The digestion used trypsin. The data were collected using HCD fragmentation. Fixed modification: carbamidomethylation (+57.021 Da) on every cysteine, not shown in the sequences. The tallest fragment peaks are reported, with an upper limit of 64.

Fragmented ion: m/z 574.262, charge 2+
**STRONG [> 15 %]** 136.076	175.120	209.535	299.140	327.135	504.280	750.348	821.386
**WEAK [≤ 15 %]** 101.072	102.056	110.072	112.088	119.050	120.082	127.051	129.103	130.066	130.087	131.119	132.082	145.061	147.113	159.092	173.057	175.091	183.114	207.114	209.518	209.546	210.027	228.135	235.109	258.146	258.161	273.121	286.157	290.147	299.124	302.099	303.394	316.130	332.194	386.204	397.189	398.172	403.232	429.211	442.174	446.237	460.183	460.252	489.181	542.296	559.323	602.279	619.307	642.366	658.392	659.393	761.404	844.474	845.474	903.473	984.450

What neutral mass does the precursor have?
With 1.00728 as the proton mass, (m/z − 1.00728) × 2 = 1146.509 Da.

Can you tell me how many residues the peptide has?
Number of residues: 9.

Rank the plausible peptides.
YYAMDTIDR (prob. 0.99)

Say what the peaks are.
112.088 is imm. R-NH3; 136.076 is imm. Y; 175.120 is y1; 207.114 is internal YA-CO; 235.109 is internal YA; 273.121 is y2-NH3; 290.147 is y2; 299.140 is a2; 327.135 is b2; 386.204 is y3-NH3; 398.172 is b3; 403.232 is y3; 504.280 is y4; 602.279 is y5-NH3; 619.307 is y5; 750.348 is y6; 821.386 is y7; 984.450 is y8
Likely interfering peptide: GDEWVINGQK (2+), giving 147.113 is y1; 173.057 is b2; 302.099 is b3; 332.194 is y3; 446.237 is y4; 559.323 is y5; 658.392 is y6; 844.474 is y7